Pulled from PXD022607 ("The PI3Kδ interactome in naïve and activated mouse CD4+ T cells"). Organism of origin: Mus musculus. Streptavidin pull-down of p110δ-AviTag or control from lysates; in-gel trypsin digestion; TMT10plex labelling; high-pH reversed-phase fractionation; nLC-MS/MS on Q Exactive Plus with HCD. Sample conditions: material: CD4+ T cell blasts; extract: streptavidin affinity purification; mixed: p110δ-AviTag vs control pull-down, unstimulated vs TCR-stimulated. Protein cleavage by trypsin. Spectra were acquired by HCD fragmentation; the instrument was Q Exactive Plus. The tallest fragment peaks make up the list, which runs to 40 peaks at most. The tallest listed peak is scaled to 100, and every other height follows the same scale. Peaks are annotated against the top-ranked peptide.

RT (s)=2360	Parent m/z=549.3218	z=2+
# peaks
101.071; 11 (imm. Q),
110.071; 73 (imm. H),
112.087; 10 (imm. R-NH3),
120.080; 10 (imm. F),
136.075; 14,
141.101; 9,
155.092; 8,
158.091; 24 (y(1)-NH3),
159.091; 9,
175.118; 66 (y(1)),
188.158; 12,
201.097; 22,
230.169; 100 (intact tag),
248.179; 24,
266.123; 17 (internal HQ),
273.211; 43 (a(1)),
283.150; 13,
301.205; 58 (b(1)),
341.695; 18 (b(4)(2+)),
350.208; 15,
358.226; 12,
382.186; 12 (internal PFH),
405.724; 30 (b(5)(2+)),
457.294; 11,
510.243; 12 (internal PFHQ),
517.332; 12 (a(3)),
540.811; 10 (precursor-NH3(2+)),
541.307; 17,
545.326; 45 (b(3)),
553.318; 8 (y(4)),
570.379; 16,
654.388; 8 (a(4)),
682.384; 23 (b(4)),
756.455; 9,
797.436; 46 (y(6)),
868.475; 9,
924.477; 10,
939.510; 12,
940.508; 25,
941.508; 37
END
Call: (tmt)-APFHQLR (near certain)
Mods: a TMT 6/10/11-plex tag on the N-terminus; Elemental formula: C48[13C]4H81N14[15N]O11; Calculated mass: 1096.6345 Da; Intensity explained: 69%; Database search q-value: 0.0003